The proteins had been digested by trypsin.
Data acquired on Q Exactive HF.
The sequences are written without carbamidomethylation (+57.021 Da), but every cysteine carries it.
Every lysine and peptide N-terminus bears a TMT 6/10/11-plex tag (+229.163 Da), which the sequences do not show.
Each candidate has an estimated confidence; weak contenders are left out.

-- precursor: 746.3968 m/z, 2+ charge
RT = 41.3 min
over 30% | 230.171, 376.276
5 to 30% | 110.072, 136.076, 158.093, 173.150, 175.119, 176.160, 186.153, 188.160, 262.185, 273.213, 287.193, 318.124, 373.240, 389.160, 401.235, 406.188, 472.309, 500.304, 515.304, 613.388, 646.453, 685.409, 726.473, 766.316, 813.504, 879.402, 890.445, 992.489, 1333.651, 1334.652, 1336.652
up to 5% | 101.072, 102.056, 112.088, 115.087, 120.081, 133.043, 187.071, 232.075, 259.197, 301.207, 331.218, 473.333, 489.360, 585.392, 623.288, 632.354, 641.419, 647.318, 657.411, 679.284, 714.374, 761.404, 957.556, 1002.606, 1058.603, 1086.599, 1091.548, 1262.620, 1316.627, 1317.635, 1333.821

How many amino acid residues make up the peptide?
A total of 12 residues.

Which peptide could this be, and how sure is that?
GNVLLSSGEACR [0.99]

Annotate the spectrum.
  102.056 imm. E
  112.088 imm. R-NH3
  133.043 imm. C(cam)
  158.093 y1-NH3
  175.119 y1
  230.171 intact tag
  259.197 a1
  287.193 b1
  318.124 y2-NH3
  373.240 a2
  389.160 y3-NH3
  401.235 b2
  406.188 y3
  472.309 a3
  500.304 b3
  585.392 a4
  613.388 b4
  679.284 y6
  726.473 b5
  766.316 y7
  813.504 b6
  879.402 y8
  957.556 b8
  992.489 y9
  1058.603 a9
  1086.599 b9
  1091.548 y10